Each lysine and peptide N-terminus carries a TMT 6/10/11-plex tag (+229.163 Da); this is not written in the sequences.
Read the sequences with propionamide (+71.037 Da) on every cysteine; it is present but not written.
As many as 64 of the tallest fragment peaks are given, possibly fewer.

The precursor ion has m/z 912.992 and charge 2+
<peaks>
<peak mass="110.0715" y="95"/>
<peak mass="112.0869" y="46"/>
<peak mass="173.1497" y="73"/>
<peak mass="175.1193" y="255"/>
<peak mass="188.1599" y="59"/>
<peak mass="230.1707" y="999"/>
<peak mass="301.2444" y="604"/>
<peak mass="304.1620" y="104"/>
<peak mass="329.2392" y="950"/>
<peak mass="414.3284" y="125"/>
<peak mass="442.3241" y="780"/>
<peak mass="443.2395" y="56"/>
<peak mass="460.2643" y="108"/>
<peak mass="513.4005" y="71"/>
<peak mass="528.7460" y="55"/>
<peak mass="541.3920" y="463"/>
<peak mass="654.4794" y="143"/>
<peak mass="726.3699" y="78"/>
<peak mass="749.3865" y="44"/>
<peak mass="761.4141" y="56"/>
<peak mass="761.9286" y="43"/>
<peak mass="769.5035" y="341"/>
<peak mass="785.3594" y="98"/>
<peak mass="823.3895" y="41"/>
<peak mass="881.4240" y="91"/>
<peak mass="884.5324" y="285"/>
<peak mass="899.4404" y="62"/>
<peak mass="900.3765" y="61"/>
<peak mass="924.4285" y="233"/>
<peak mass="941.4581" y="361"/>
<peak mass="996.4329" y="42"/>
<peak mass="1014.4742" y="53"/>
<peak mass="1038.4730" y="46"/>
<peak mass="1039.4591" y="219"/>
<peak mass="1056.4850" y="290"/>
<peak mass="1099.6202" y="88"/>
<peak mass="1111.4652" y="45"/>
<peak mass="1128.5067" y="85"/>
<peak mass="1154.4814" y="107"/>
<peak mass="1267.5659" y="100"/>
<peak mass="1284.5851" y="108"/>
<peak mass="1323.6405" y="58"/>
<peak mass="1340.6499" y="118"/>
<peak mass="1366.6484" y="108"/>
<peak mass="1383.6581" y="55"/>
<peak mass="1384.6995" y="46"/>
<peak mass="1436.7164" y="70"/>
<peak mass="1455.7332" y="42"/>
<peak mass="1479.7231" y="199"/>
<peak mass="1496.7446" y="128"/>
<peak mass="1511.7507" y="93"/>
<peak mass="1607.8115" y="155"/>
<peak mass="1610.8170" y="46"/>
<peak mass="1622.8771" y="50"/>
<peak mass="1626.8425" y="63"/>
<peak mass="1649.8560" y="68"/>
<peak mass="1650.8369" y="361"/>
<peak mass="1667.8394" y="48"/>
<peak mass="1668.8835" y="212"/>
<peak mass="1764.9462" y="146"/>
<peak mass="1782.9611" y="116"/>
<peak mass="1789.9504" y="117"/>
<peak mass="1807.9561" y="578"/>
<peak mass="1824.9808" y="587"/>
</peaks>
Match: VLVLDDTNHERER (confidence 0.99)
PTMs: only the fixed ones; Theoretical neutral mass: 1823.9693 Da; Intensity explained: 72%; Bonds covered: 10 of 12; Taxon: Mus musculus; Precursor neutral mass: 1823.969 Da; Stretches of unproven order: T7-N8, H9-E10
Peak annotations:
mz,ion
230.1707,intact tag
329.2392,b1
442.3241,b2
301.2444,a1
1824.9808,precursor
541.3920,b3
941.4581,y7
769.5035,b5
1056.4850,y8
884.5324,b6
175.1193,y1
924.4285,y7-NH3
1039.4591,y8-NH3
1479.7231,y12-NH3
654.4794,b4
1496.7446,y12
414.3284,a2
460.2643,y3
1366.6484,y11-NH3
1284.5851,y10
1154.4814,y9-NH3
304.1620,y2
1267.5659,y10-NH3
110.0715,H immonium
1099.6202,b8
726.3699,y5
513.4005,a3
761.4141,b11^2+
443.2395,y3-NH3
528.7460,y8^2+
1383.6581,y11
1038.4730,y8-H2O
112.0869,R-NH3 immonium
823.3895,y6-NH3

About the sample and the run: The sample under study is from Mus musculus. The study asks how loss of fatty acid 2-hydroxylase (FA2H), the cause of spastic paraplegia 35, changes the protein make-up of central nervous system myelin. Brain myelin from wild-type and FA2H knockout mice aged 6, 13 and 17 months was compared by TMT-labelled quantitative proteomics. Proteins were cut into peptides with trypsin. The peptides were measured on LTQ Orbitrap Velos. These are deconvoluted peaks, so an ion of higher charge, the precursor included, can appear at its 1+ m/z.